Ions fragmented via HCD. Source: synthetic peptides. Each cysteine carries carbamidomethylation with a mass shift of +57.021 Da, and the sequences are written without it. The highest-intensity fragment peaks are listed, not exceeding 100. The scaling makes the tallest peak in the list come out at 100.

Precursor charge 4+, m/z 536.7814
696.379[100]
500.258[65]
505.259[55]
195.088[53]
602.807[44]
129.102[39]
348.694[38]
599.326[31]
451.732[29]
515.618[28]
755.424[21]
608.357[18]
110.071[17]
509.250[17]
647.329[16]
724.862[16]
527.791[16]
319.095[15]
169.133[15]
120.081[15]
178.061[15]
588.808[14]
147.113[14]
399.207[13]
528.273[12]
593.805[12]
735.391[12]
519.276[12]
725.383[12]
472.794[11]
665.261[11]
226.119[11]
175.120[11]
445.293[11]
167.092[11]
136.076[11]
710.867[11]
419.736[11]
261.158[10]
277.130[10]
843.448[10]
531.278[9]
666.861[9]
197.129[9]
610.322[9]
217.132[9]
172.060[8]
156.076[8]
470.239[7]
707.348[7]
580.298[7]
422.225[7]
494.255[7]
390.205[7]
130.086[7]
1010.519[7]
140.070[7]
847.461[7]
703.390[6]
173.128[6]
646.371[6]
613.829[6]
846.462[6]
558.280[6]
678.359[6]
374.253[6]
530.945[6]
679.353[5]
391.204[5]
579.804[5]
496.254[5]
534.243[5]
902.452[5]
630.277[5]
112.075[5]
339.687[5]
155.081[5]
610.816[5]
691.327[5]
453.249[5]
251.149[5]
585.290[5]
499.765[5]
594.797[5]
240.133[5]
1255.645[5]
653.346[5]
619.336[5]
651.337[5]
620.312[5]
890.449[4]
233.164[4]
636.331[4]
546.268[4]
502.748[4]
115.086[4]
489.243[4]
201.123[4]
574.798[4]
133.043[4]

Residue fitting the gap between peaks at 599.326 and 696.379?
Spacing 97.053 -> proline (P), residue mass 97.053.

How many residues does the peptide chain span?
20 residues long.

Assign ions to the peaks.
110.071 = imm H, 120.081 = imm F, 155.081 = internal GP, 167.092 = a2+, 169.133 = internal PV-CO, 173.128 = internal SI-CO, 175.120 = y1+, 195.088 = b2+, 197.129 = internal PV, 201.123 = internal SI, 226.119 = internal PQ, 339.687 = y6-H2O++, 348.694 = y6++, 399.207 = y3+, 422.225 = y7++, 453.249 = internal PQNL, 489.243 = b9++, 500.258 = y4+, 534.243 = b5+, 593.805 = b12-H2O++, 599.326 = y5+, 602.807 = b12++, 619.336 = a6+, 647.329 = b6+, 651.337 = b13++, 679.353 = y6-NH3+, 696.379 = y6+, 724.862 = b14++, 843.448 = y7+, 890.449 = b8+

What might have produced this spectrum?
GHPQNLKDSIGGPFPVTSHR
Confidence: 99%

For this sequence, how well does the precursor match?
The error is +2.0 ppm relative to the theoretical m/z of 536.7803.

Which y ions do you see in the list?
y1, y3, y4, y5, y6 and y7.